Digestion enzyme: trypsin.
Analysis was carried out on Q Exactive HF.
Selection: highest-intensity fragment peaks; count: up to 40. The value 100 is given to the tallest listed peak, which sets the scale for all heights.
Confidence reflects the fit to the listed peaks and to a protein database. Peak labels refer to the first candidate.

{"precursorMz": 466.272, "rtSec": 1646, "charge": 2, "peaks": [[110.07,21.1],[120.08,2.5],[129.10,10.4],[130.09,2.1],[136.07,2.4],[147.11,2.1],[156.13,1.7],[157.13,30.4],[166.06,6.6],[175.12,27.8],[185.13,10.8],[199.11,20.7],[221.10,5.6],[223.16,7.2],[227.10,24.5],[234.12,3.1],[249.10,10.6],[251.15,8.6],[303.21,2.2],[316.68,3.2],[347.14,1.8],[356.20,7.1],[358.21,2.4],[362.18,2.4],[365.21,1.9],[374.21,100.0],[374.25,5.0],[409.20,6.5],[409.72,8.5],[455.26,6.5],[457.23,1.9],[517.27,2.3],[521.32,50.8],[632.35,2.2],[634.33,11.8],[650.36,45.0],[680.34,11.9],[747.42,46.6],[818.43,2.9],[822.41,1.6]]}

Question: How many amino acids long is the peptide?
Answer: Peptide length = 8 residues.

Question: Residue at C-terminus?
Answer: Arginine [R].

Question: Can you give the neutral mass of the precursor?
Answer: It comes to 930.529 Da, via (m/z − 1.00728) × 2.

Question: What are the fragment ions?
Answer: 175.12 = y1; 303.21 = y2; 374.25 = y3; 521.32 = y4; 650.36 = y5; 747.42 = y6; 374.21 = y6++; 185.13 = b2; 632.35 = y5-H2O; 316.68 = y5-H2O++; 365.21 = y6-H2O++; 157.13 = a2; 199.11 = internal PE-CO; 227.10 = internal PE; 120.08 = imm F

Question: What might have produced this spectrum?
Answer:
#1 LAPEFAKR (confidence 99%)

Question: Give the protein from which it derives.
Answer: Peroxiredoxin-6 (PRDX6, P30041), residues 57 to 64.